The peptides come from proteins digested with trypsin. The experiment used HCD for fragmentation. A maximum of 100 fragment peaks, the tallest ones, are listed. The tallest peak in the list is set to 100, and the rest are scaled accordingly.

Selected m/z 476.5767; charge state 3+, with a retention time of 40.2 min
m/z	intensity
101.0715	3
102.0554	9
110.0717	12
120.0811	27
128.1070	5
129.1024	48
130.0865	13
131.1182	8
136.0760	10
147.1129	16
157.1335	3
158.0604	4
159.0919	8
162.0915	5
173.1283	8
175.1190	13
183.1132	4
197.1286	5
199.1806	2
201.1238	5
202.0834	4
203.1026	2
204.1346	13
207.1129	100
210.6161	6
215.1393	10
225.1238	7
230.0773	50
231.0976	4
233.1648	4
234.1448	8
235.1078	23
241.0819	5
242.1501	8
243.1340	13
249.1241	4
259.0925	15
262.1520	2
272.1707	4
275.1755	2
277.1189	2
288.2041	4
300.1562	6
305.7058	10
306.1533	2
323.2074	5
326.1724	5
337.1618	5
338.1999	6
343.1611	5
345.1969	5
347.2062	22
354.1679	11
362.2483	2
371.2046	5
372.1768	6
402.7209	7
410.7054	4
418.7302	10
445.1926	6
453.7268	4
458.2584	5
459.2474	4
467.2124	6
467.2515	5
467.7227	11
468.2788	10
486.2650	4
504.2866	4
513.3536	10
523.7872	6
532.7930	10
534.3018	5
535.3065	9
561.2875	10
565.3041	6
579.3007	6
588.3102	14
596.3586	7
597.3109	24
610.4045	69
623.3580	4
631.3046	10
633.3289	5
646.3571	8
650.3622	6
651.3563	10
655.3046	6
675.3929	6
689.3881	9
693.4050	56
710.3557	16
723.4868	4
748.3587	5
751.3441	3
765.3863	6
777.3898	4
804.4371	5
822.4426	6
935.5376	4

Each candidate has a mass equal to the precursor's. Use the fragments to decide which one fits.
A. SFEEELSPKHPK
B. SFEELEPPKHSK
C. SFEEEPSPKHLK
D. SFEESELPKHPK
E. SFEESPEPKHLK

B, that is, SFEELEPPKHSK. Matching the b and y ions to the spectrum gives 7 for A, 10 for B, 5 for C, 5 for D and 5 for E.

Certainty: confident
Annotation:
147.1129: y1 +K
234.1448: y2 +S
371.2046: y3 +H
693.4050: y6 +PPK
347.2062: y6++
822.4426: y7 +E
935.5376: y8 +L
532.7930: y9++ +E
597.3109: y10++ +E
235.1078: b2 +SF
129.1024: y1-H2O
130.0865: y1-NH3
675.3929: y6-H2O
338.1999: y6-H2O++
804.4371: y7-H2O
402.7209: y7-H2O++
523.7872: y9-H2O++
588.3102: y10-H2O++
207.1129: a2
323.2074: int(PPK)
354.1679: int(EEL-H2O)
372.1768: int(EEL)
102.0554: imm(E)
110.0717: imm(H)
120.0811: imm(F)